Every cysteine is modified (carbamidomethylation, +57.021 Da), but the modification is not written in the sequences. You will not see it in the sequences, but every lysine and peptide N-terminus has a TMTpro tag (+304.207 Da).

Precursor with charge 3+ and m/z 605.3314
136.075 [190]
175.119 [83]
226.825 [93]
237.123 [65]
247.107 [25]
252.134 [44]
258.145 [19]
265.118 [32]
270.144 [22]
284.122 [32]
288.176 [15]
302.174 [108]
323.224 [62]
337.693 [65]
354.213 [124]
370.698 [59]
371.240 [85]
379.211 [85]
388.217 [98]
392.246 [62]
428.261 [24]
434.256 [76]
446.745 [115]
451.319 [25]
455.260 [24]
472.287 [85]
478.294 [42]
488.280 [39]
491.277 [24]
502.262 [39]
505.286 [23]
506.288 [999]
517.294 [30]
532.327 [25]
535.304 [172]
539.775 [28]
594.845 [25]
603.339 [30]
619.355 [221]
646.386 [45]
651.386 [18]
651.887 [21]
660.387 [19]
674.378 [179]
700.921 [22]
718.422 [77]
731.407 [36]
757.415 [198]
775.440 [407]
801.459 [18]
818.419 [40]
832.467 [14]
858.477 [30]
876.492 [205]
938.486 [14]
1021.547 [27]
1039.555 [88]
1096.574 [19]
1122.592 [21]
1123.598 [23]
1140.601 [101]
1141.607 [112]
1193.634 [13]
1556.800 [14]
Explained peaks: imm(Y) = 136.08, y1+ = 175.12, int(TY-CO) = 237.12, int(TY-H2O) = 247.11, int(PAT-H2O) = 252.13, int(TGV) = 258.15, int(TY) = 265.12, int(PAT) = 270.14, y3-NH3+ = 354.21, y3+ = 371.24, b1+ = 392.25, y4-NH3+ = 455.26, y4+ = 472.29, a2+ = 478.29, b2-H2O+ = 488.28, b2+ = 506.29, b3+ = 603.34, y5+ = 619.36, a4+ = 646.39, b4+ = 674.38, y6+ = 718.42, b5-H2O+ = 757.42, y8-H2O+ = 858.48, y8+ = 876.49, b6+ = 938.49, y10-H2O+ = 1122.59, y10-H2O+ iso1 = 1123.60, y10+ = 1140.60, y10+ iso1 = 1141.61, y11-H2O+ = 1193.63
Interpretation: SNPATYTGVFTPVR, 0.99
PTMs: only the fixed ones | Elemental formula: C76[13C]7H129N19[15N]2O24 | Monoisotopic mass: 1812.9695 Da | Share of listed intensity explained: 62% | Backbone bonds with an ion: 10 of 13 | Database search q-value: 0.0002 | Residues whose order the peaks leave open: T5-Y6, T7-G8, P12-V13

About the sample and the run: The enzyme used for digestion was trypsin. Instrument = Orbitrap Fusion Lumos.